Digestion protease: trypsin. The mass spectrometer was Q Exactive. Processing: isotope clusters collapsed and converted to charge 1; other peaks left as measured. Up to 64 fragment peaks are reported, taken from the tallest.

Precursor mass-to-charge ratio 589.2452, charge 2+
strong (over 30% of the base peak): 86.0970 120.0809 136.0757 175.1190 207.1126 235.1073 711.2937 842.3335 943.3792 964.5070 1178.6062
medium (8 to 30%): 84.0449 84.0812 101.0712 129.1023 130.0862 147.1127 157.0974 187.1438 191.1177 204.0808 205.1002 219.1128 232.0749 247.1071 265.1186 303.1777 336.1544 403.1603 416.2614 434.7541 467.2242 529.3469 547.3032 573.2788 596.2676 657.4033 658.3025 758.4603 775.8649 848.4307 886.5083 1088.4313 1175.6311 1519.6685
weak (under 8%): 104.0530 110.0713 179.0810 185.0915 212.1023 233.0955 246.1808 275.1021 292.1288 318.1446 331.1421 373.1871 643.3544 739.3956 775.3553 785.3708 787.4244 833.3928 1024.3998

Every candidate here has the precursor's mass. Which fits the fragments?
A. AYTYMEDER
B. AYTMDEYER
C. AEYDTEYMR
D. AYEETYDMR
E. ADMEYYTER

B

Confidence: 99%
Annotated peaks: [(175.12, "y1"), (467.22, "y3"), (596.27, "y4"), (711.29, "y5"), (842.33, "y6"), (943.38, "y7"), (235.11, "b2"), (336.15, "b3"), (1088.43, "y8-H2O"), (318.14, "b3-H2O"), (207.11, "a2"), (84.04, "imm(E-H2O)"), (104.05, "imm(M)"), (136.08, "imm(Y)")]